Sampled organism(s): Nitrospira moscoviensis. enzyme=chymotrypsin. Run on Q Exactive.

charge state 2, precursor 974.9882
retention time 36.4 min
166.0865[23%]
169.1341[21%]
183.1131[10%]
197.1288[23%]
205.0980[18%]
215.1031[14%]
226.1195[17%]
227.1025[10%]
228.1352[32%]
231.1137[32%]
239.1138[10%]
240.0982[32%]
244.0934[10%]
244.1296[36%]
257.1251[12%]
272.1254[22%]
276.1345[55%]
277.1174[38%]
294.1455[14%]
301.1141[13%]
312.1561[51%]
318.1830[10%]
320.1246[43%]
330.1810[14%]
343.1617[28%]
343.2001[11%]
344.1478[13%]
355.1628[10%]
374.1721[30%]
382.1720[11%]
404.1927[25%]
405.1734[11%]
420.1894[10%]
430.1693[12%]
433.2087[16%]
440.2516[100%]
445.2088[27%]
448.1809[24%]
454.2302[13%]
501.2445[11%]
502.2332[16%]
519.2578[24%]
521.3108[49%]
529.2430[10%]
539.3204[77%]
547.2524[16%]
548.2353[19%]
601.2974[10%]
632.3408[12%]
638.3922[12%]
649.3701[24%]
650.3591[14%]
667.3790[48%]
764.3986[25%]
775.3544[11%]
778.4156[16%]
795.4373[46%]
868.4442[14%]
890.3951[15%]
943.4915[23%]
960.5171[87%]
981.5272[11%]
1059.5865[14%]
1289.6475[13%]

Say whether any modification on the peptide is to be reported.
Yes. On the peptide: deamidation on N4.

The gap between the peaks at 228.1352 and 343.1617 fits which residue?
The gap equals 115.0265 and corresponds to asparagine (N) with deamidation, which has a residue mass of 115.0269.

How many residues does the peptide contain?
18 residues long.

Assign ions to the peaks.
internal PVDK: 440.25
y8: 960.52
internal PVDKV: 539.32
y2-H2O: 276.13
internal DVP: 312.16
internal PVDKVQ: 667.38
internal N[Deamidated]GF: 320.12
y2-NH3: 277.12
b3: 228.14
b4: 343.16
y3-H2O: 404.19
y6: 764.40
a6: 519.26
y5: 649.37
y1: 166.09
y8-NH3: 943.49
internal GVN[Deamidated]: 272.13
b6: 547.25
internal N[Deamidated]GFL: 433.21
b9: 890.40
y9: 1059.59
y2: 294.15
y11: 1289.65
internal LDD: 344.15
y5-NH3: 632.34
b5-H2O: 382.17
y3-NH3: 405.17
internal VDK: 343.20
b6-H2O: 529.24
internal GFL: 318.18

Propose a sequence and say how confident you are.
AGVN[Deamidated]GFLDDVPVDKVQQF - secure, 99%

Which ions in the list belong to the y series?
y1, y2, y5, y6, y8, y9 and y11.